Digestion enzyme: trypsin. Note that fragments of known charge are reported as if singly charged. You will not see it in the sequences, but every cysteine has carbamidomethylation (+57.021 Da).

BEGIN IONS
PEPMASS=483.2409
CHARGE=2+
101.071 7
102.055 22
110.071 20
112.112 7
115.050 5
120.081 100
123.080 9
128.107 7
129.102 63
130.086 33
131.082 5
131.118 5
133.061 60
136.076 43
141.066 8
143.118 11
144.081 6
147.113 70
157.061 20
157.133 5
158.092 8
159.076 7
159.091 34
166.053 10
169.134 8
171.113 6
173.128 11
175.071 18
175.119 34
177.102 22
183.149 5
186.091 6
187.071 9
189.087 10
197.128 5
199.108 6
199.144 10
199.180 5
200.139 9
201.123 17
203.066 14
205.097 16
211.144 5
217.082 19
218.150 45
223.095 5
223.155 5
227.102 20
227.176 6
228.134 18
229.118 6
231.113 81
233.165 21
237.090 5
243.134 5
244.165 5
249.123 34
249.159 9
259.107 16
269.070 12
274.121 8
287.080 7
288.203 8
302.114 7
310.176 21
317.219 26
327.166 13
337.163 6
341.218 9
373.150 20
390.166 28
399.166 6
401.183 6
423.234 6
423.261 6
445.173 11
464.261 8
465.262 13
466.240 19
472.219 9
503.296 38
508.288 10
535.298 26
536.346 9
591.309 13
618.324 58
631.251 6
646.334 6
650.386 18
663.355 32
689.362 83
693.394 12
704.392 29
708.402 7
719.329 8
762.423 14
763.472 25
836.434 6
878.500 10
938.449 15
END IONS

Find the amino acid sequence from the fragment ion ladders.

The precursor appears at m/z 483.2409 with charge 2+; its neutral mass is 964.467 Da.

The y series is read from the C-terminus and starts from water plus a proton (19.018):
y1 147.113: +128.095 = K
y2 218.150: +71.037 = A
y3 317.219: +99.069 = V
y4 503.296: +186.077 = W
y5 618.324: +115.028 = D
y6 689.362: +71.038 = A
y7 836.434: +147.072 = F
Step from the final y ion to the whole peptide (MH+): 129.04 = E

Matched to EFADWVAK, 964.465 Da calc.

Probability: 99%
Identified fragments:
102.055  a1
120.081  immonium F
129.102  y1-H2O
130.086  y1-NH3
147.113  y1
159.091  immonium W
200.139  y2-H2O
201.123  y2-NH3
218.150  y2
249.123  a2
259.107  b2-H2O
317.219  y3
373.150  internal-ADW
401.183  internal-DWV
445.173  b4-H2O
472.219  internal-ADWV
503.296  y4
618.324  y5
631.251  b5-H2O
689.362  y6
836.434  y7